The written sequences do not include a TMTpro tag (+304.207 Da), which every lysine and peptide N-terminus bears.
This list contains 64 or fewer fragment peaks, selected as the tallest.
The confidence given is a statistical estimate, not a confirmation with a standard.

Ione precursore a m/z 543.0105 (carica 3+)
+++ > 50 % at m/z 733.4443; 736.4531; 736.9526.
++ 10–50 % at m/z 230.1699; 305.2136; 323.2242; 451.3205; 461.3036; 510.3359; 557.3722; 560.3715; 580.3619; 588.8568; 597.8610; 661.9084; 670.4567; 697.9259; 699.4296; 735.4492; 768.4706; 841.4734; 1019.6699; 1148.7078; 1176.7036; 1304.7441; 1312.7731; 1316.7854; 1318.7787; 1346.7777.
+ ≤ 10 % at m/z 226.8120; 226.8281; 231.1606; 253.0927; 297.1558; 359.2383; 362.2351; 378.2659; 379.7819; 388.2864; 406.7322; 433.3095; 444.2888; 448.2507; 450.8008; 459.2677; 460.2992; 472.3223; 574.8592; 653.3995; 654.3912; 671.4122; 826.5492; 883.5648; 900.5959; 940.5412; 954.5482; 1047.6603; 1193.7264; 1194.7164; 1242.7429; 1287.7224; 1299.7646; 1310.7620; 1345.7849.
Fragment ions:
451.3205 y1
580.3619 y2
841.4734 y5
940.5412 y6
231.1606 b1^2
900.5959 b6
450.8008 b6^2
1047.6603 b7
1176.7036 b8
588.8568 b8^2
433.3095 y1-H2O
1148.7078 y8-H2O
557.3722 b2-NH3
670.4567 b3-NH3
826.5492 b5-NH3
883.5648 b6-NH3
1019.6699 a7
305.2136 tag ion
Possible identities:
  RLIVGGFEK	0.99
Mods: only the fixed ones
Formula: C63[13C]14H129N15[15N]4O18
Theoretical neutral mass: 1626.0114 Da
Explained intensity: 20%
Cleavages seen: 6 of 8
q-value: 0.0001
Species: Bdellovibrio bacteriovorus

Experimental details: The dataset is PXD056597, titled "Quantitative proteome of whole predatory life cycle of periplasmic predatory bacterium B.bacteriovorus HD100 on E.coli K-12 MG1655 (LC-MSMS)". The sample under study is from Bdellovibrio bacteriovorus HD100. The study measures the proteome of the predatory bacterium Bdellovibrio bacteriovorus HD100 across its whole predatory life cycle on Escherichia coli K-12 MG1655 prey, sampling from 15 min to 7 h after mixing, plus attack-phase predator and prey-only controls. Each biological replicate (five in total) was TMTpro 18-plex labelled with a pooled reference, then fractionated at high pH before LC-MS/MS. Sample conditions: strain: HD100 and K-12 MG1655; material: cell pellet; genotype: wild type; medium: Ca/HEPES buffer. Proteolysis was carried out with trypsin. Data acquired on Orbitrap Fusion Lumos.